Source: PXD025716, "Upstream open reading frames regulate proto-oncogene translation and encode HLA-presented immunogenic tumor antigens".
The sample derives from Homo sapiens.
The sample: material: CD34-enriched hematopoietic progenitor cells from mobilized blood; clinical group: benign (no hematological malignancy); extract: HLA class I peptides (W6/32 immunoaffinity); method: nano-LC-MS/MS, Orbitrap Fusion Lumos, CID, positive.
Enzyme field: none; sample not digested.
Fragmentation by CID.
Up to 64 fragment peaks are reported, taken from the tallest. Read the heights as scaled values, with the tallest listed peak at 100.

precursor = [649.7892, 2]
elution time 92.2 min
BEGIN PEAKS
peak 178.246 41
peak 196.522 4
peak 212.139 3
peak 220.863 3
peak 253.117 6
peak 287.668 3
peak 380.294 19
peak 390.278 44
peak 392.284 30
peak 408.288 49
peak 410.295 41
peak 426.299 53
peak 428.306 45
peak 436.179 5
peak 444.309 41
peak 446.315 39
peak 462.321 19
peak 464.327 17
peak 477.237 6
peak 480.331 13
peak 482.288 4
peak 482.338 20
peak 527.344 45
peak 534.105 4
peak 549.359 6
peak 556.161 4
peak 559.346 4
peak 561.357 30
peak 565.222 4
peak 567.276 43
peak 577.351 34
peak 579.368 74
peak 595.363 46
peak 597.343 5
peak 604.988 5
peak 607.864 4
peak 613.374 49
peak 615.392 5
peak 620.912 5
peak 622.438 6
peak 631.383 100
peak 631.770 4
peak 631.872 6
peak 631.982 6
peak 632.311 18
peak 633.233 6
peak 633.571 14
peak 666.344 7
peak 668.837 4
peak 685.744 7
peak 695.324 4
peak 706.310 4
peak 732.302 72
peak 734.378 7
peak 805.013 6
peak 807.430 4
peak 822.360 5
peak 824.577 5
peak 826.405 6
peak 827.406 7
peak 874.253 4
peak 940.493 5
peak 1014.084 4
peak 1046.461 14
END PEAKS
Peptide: AEWDMVNTVSF
Reliability: 0.90
Lower-ranked matches: nothing close
Modified residues: none
Theoretical neutral mass: 1297.5649 Da
Precursor mass error: -0.8 ppm
Share of listed intensity explained: 12%
Bonds covered: 3 of 10
From protein: TBC1 domain family member 15 (TBC1D15, Q8TC07)
Species: Homo sapiens
Residues whose order the peaks leave open: A1-M5, N7-V9, S10-F11
Explained peaks:
y2: 253.117
y5: 567.276
b5: 633.233
y6: 666.344
b6: 732.302
b9: 1046.461